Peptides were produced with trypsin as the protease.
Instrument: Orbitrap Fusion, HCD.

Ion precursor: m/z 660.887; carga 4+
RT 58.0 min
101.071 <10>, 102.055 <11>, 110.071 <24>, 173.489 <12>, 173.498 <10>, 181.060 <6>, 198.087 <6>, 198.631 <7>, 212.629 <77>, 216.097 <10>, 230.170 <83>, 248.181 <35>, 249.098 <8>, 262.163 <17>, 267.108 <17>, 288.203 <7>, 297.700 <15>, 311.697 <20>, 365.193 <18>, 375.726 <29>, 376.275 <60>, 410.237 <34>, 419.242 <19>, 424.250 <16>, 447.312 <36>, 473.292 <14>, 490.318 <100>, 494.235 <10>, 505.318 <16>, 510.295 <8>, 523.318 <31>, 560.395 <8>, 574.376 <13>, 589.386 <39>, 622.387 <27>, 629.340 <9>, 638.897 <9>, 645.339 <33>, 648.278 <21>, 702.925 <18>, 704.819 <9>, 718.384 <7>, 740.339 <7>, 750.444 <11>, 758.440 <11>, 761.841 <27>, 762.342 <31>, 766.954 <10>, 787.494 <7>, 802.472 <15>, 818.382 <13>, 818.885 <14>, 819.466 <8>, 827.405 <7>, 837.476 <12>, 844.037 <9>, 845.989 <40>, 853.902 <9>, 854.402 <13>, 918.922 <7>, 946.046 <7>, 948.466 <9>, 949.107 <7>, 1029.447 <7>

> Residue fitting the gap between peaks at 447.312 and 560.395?
With a residue mass of 113.084, leucine or isoleucine (L/I) matches the gap of 113.083.

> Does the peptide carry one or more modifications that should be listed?
The answer is yes: a TMT 6/10/11-plex tag on the N-terminus, carbamidomethylation on H1, a TMT 6/10/11-plex tag on K12 and a TMT 6/10/11-plex tag on K17.

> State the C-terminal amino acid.
The residue is lysine (K).

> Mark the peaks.
y1 at 376.28, y2 at 447.31, y3 at 560.40, y6^2 at 574.38, y7^2 at 638.90, y8^2 at 702.93, y9^2 at 766.95, y10^2 at 802.47, y11^2 at 845.99, y13^2 at 946.05, b1 at 424.25, b1^2 at 212.63, b2 at 523.32, b2^2 at 262.16, b3 at 622.39, b3^2 at 311.70, b4 at 750.44, b4^2 at 375.73, b5 at 837.48, b5^2 at 419.24, y9-NH3^2 at 758.44, b5-H2O at 819.47, b5-H2O^2 at 410.24, b7-H2O^2 at 510.30, internal QS-H2O at 198.09, internal QS at 216.10, Imm-Q at 101.07, Imm-E at 102.06, Imm-H at 110.07, tag ion at 230.17

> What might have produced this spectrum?
[TMT6plex]-H[Carbamidomethyl]VVQSISAQQEK[TMT6plex]ETIAK[TMT6plex]
Confidence: highly likely, 90%

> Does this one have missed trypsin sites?
1 found, after K12.

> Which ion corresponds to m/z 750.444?
m/z 750.444 represents b4, namely the first 4 residues (HVVQ), charge 1+.